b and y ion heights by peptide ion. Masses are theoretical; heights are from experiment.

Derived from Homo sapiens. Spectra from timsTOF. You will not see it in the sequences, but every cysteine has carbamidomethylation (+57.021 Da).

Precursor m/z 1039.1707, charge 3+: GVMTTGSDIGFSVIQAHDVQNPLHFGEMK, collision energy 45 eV
[1184.584, 1000] [b23(2+)]
[1313.640, 845] [y24(2+)]
[1128.042, 809] [b22(2+)]
[650.329, 682] [y11(2+)]
[288.138, 655] [b3]
[634.286, 600] [b7]
[1365.672, 582] [b14]
[862.398, 573] [b9]
[958.482, 573] [y8]
[389.185, 555] [b4]
[464.217, 527] [y4]
[1025.512, 518] [y18(2+)]
[1241.613, 518] [y22(2+)]
[611.286, 455] [y5]
[1364.163, 455] [y25(2+)]
[932.462, 427] [y16(2+)]
[1127.557, 427] [y20(2+)]
[1184.099, 409] [y21(2+)]
[547.254, 400] [b6]
[1414.687, 364] [y26(2+)]
[1099.047, 309] [y19(2+)]
[749.313, 209] [b8]
[1285.129, 209] [y23(2+)]
[919.419, 91] [b10]

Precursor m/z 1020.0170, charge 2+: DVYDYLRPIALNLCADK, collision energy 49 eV
[493.193, 1000] [b4]
[1433.742, 758] [b12]
[606.292, 505] [y5]
[833.419, 483] [y7]
[925.441, 297] [b7]
[493.208, 220] [y4]
[333.177, 198] [y3]

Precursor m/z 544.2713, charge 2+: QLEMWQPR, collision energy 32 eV
[846.393, 1000] [y6]
[400.230, 724] [y3]
[502.233, 627] [b4]
[717.350, 612] [y5]
[586.310, 567] [y4]
[959.477, 134] [y7]

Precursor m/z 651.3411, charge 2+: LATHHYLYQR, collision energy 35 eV
[742.388, 1000] [y5]
[423.235, 679] [b4]
[879.447, 566] [y6]
[723.357, 495] [b6]
[560.294, 424] [b5]
[836.441, 347] [b7]
[579.325, 311] [y4]
[1016.506, 230] [y7]
[466.241, 189] [y3]

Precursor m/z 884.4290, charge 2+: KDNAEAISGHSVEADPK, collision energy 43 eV
[244.166, 1000] [y2]
[886.427, 970] [b9]
[430.230, 939] [y4]
[629.289, 924] [b6]
[1026.485, 303] [y10]
[1139.569, 288] [y11]
[558.252, 136] [b5]